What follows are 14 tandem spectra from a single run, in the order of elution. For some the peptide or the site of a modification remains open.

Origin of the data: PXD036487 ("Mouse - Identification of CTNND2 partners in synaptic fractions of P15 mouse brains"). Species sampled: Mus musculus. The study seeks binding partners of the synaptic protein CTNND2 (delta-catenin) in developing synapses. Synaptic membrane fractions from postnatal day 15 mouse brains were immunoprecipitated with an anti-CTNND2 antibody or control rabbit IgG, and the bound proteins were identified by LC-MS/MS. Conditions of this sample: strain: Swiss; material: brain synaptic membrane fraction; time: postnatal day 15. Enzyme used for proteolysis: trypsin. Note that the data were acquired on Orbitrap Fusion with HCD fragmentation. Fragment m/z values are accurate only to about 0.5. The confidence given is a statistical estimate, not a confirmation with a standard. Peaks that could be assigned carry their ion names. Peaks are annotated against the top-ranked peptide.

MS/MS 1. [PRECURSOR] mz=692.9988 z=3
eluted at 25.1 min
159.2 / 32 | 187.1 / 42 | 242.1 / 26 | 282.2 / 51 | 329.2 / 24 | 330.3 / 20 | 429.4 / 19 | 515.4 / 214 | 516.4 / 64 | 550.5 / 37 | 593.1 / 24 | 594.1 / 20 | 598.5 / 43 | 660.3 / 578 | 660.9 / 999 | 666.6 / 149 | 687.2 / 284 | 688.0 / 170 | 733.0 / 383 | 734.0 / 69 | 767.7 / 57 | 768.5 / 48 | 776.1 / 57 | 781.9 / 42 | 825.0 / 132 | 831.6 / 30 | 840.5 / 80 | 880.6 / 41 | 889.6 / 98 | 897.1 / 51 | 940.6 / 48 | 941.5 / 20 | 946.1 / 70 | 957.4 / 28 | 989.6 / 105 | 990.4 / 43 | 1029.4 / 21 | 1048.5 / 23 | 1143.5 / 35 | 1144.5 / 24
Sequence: unknown

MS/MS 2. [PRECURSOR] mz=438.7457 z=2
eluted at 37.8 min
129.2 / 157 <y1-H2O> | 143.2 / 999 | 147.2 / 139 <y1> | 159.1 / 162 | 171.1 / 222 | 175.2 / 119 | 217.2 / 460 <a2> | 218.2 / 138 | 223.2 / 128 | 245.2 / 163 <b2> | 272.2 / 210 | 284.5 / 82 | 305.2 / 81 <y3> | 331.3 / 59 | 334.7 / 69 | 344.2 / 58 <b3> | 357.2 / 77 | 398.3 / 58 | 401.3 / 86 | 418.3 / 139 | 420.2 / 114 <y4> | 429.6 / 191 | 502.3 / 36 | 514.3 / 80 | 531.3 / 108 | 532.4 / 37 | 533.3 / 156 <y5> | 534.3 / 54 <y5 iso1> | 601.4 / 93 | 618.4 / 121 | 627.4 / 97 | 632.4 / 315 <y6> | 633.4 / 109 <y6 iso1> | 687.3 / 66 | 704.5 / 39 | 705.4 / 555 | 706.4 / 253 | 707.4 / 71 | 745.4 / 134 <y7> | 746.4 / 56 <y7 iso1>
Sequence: MLVIDASK (high)
Bond coverage: 6 of 7

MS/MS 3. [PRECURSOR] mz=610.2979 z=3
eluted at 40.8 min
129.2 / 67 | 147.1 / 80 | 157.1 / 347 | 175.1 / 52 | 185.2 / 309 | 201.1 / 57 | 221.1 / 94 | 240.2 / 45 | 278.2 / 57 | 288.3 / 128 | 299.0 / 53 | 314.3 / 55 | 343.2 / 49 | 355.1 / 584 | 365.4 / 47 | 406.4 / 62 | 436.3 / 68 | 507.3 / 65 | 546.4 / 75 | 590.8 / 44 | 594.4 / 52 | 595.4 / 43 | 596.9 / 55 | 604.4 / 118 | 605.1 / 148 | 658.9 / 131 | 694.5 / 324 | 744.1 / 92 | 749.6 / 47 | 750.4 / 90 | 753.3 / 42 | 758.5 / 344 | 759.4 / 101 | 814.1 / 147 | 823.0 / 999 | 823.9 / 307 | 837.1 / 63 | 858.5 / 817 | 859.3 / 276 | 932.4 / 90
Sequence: no confident match

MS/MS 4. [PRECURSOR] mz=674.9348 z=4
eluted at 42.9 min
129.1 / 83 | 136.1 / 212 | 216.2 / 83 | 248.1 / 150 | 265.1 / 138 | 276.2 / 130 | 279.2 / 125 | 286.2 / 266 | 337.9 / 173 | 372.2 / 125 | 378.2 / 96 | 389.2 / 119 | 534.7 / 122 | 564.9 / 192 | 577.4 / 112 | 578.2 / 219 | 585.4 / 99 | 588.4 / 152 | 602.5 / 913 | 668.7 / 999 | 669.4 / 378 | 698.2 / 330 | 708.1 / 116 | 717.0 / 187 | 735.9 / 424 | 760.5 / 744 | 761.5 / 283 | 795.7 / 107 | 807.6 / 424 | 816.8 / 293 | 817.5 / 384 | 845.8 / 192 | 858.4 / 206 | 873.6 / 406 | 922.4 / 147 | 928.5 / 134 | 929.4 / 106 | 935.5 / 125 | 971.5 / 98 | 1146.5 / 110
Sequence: unidentified

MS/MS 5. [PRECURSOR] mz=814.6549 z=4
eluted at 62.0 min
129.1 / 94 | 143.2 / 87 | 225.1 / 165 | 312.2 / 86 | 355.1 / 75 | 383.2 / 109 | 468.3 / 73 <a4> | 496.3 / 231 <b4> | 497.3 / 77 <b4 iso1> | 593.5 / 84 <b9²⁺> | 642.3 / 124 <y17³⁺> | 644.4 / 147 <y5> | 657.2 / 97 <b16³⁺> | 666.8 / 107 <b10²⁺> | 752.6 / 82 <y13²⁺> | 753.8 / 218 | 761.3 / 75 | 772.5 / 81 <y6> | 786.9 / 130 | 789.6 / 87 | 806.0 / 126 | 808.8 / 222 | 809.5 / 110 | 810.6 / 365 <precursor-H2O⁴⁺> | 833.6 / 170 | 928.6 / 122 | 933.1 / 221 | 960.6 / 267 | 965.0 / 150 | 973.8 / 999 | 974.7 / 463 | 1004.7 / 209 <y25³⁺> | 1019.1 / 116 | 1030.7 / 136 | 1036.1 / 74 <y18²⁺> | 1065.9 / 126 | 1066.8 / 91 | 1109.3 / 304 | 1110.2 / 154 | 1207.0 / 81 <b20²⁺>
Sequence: IMNHEERFQFPSHVTDVSEEAKDLIQR (high)
Bond coverage: 9 of 26

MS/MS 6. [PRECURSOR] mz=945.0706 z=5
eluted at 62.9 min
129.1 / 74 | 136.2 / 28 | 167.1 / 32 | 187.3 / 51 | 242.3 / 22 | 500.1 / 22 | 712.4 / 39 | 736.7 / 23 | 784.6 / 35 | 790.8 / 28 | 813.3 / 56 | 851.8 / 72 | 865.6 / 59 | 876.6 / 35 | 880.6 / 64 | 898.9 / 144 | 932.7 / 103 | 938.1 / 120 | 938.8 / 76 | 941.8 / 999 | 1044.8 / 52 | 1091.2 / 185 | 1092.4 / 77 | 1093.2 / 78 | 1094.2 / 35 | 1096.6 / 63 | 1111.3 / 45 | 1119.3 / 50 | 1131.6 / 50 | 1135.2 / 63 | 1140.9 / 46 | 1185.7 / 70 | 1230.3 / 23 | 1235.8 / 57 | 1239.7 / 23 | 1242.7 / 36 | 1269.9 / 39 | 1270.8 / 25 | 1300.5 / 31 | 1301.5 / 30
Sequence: not identified

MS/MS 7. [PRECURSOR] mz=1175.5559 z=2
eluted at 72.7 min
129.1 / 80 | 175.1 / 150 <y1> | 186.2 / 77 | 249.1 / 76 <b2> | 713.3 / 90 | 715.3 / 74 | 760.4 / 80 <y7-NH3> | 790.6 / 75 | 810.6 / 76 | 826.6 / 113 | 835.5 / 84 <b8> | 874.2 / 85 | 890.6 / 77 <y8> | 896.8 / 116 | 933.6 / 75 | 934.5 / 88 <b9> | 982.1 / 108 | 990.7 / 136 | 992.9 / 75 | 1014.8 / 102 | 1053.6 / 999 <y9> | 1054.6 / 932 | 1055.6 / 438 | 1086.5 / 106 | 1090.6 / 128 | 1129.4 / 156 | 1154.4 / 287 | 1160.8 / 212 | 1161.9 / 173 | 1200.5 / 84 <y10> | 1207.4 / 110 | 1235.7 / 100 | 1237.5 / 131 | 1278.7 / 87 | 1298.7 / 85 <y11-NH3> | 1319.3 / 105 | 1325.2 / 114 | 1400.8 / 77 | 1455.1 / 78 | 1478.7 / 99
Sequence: M[+15.9949]TQGNGTEVTDFYLLGFGVER (high)
Bond coverage: 7 of 20

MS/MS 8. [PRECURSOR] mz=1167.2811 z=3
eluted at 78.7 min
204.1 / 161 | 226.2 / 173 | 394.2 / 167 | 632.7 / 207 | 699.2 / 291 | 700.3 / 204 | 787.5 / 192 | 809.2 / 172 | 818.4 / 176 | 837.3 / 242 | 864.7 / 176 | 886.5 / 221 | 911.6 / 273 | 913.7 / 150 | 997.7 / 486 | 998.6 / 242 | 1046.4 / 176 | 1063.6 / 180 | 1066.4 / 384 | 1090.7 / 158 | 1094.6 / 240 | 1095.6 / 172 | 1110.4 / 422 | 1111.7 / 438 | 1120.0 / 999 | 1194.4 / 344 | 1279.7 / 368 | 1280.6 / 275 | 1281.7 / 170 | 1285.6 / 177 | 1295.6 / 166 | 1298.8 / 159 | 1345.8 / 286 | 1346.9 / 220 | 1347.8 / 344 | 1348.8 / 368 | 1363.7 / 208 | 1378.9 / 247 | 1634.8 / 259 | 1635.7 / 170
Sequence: unknown

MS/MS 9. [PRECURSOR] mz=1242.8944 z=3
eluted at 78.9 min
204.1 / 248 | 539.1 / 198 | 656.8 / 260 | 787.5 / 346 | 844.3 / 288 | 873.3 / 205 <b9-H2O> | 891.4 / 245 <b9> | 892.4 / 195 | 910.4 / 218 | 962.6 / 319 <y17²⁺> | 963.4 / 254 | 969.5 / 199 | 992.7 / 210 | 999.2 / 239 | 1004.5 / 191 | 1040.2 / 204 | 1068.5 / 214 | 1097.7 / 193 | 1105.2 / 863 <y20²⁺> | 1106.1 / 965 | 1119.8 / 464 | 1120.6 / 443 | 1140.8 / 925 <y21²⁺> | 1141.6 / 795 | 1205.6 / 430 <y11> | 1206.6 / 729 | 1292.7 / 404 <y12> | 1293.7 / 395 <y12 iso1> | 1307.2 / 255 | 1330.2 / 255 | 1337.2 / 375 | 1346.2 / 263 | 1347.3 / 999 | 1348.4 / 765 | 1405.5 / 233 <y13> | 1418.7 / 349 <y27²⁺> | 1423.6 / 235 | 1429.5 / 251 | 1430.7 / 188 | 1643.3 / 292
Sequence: SQASEASETPMAASVAPSTPEEYLSGPEEDTSTLEK (high)
Bond coverage: 7 of 35

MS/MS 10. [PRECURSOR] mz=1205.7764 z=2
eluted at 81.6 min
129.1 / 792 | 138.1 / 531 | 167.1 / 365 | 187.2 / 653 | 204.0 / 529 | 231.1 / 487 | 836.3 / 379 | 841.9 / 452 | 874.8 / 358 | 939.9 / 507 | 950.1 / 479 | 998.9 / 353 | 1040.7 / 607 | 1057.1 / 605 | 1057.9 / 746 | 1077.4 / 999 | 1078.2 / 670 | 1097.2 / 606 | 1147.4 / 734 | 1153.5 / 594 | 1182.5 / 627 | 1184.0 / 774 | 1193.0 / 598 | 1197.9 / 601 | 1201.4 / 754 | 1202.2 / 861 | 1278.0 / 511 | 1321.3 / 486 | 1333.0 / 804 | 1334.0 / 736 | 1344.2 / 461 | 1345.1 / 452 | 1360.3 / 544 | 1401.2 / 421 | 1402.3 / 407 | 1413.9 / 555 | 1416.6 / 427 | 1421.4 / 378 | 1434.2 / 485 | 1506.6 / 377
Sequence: no confident match

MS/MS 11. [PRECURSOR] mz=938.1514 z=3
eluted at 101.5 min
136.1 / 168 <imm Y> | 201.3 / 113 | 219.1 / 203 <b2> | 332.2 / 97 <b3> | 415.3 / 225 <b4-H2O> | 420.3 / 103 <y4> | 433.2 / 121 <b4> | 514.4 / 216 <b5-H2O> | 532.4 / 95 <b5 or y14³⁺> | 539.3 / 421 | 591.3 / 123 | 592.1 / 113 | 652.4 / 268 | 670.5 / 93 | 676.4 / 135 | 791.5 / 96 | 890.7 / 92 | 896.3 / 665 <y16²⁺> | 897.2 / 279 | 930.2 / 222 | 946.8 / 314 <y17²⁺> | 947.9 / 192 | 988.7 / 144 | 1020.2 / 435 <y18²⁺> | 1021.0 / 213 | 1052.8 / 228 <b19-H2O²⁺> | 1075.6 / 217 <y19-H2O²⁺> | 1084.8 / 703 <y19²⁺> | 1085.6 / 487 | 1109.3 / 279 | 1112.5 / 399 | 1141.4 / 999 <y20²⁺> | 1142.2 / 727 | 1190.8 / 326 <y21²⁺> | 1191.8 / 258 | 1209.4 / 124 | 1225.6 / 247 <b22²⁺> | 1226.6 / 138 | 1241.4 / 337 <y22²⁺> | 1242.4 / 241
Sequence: AFITVLEM[+15.9949]TPVLGTEIINYRDGMGR (high)
Bond coverage: 10 of 24

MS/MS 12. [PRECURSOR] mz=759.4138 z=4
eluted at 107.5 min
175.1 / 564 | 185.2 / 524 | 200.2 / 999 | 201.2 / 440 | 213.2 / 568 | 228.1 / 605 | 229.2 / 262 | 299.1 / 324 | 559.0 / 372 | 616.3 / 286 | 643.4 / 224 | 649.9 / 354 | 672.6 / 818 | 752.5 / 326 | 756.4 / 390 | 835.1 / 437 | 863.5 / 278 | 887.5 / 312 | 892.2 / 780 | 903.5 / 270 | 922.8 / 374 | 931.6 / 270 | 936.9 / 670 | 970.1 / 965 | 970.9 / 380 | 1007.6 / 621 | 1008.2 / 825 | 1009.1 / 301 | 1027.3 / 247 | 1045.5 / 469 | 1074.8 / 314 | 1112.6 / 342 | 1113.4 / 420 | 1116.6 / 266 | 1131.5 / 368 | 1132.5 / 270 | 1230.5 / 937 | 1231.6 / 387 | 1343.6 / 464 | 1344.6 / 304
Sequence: not identified

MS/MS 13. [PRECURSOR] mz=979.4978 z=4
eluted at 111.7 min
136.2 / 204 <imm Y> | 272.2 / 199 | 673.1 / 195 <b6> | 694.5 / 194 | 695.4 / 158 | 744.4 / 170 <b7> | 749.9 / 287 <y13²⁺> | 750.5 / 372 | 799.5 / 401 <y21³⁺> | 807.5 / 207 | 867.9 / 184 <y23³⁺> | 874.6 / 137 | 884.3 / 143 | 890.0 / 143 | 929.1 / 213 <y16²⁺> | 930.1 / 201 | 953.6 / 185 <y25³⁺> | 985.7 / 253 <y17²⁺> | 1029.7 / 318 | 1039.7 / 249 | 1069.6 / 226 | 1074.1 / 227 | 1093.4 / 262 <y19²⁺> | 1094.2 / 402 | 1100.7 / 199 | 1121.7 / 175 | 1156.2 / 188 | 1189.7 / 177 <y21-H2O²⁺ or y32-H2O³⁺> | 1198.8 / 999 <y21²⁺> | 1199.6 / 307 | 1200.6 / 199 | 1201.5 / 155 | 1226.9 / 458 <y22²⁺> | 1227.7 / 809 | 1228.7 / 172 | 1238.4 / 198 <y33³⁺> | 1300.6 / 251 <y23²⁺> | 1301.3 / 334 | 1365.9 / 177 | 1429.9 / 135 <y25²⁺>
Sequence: TTQQDVASLLEEFGPIESINMIPPRGCAYIVMVHR (high)
Bond coverage: 11 of 34

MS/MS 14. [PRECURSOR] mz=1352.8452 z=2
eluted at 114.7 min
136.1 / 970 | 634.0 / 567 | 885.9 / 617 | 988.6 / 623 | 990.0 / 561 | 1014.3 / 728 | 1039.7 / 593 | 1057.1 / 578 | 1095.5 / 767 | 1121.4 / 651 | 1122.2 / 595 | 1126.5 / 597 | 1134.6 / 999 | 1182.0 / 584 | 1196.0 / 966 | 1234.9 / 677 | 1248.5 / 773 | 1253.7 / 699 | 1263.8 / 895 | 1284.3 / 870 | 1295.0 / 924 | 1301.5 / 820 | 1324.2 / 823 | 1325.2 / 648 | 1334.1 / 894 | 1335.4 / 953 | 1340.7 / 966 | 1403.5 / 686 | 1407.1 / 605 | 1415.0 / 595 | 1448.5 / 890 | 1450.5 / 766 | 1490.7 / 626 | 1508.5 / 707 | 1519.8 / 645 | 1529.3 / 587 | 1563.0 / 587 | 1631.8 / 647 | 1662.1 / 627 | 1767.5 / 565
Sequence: unassigned